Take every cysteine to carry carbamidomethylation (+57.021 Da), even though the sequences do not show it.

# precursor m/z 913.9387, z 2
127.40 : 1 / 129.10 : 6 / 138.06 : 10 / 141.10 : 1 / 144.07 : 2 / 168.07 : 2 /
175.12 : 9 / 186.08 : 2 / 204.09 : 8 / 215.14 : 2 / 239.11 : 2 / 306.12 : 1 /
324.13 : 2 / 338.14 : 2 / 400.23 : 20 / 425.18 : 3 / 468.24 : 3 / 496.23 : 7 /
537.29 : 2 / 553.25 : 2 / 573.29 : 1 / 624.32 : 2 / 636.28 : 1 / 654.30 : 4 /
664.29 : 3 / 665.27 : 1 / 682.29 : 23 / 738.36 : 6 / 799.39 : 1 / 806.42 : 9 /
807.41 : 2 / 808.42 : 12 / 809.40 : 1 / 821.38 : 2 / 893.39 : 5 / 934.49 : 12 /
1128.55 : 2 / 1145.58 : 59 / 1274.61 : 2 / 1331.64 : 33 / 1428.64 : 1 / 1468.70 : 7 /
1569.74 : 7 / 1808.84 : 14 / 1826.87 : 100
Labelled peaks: [(175.12, "y1"), (239.11, "int. TH"), (306.12, "int. HGE-H2O"), (324.13, "int. HGE"), (400.23, "y3"), (425.18, "int. THGE"), (468.24, "a4"), (496.23, "b4"), (537.29, "y4"), (553.25, "b5"), (573.29, "y10^2"), (624.32, "y5"), (654.30, "a6"), (664.29, "b6-H2O"), (682.29, "b6"), (738.36, "y6"), (893.39, "b8"), (934.49, "y8"), (1128.55, "y10-NH3"), (1145.58, "y10"), (1274.61, "y11"), (1331.64, "y12"), (1468.70, "y13"), (1569.74, "y14"), (1826.87, "precursor")]
Proposed peptides:
#1 WATHGEPNPVNSHPQR, 99%
Modified residues: none
Molecular formula: C79H115N27O24
Monoisotopic mass: 1825.8608 Da
Precursor mass error: +1.1 ppm
Share of listed intensity explained: 80%
Bond coverage: 11 of 15
Order taken from the database: W1-A2, P7-N8, P9-V10, P14-Q15

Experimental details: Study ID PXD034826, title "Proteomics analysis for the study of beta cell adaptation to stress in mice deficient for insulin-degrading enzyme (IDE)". The sample analysed here came from Mus musculus. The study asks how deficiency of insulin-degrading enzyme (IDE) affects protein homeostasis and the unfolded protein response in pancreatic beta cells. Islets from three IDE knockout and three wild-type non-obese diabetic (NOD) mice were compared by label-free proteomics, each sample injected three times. Recorded for this sample: strain: NOD; material: pancreatic islets. The sample was digested using trypsin. These spectra were measured on timsTOF. Note that fragments of known charge are reported as if singly charged.